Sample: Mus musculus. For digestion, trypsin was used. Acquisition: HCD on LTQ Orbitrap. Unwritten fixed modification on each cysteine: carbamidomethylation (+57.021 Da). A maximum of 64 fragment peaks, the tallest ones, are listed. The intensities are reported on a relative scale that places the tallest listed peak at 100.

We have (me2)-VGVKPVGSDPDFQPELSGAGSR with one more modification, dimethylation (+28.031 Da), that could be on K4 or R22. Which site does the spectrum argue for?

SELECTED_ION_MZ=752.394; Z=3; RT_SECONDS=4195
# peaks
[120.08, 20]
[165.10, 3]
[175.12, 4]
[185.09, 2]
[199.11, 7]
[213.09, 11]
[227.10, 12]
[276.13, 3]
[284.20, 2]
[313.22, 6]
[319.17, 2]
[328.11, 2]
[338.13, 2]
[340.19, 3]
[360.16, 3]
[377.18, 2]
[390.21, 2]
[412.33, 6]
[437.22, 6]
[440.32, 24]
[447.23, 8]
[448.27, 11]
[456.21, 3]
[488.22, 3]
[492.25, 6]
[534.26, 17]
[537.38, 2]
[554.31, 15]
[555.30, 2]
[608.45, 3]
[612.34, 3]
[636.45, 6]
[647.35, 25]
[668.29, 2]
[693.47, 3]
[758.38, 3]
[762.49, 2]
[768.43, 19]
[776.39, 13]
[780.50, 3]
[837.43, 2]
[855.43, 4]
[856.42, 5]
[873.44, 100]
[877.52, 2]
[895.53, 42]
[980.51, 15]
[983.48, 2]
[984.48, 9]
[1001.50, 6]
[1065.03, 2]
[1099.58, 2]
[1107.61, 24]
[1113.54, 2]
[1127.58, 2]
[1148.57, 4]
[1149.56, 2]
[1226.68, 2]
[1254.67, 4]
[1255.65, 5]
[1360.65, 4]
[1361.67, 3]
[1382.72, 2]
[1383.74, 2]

site: K4 | peptide: (me2)-VGVK(me2)PVGSDPDFQPELSGAGSR. The fragment evidence, y7 at 647.35, y9 at 873.44 and b9 at 895.53, agrees with K4 but not with R22.

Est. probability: 0.90
What each peak is: {"y1": 175.12, "y3": 319.17, "y4": 390.21, "y5": 447.23, "y6": 534.26, "y7": 647.35, "y8": 776.39, "y9": 873.44, "y9++": 437.22, "y10": 1001.50, "y11": 1148.57, "y13": 1360.65, "b3": 284.20, "b4": 440.32, "b5": 537.38, "b6": 636.45, "b7": 693.47, "b8": 780.50, "b9": 895.53, "b9++": 448.27, "b11": 1107.61, "b11++": 554.31, "b12": 1254.67, "b13": 1382.72, "y8-H2O": 758.38, "y9-H2O": 855.43, "y9-NH3": 856.42, "y10-H2O": 983.48, "y10-NH3": 984.48, "y10-H2O++": 492.25, "b8-H2O": 762.49, "b9-H2O": 877.52, "a4": 412.33, "a6": 608.45, "a12": 1226.68, "int DP-CO": 185.09, "int PE-CO": 199.11, "int DP": 213.09, "int PE": 227.10, "int FQ": 276.13, "int GVK(me2)": 313.22, "int DPD": 328.11, "int PEL": 340.19, "int PDF": 360.16, "int PVGSD": 456.21, "int PDFQ": 488.22, "immonium F": 120.08, "b13 isotope": 1383.74}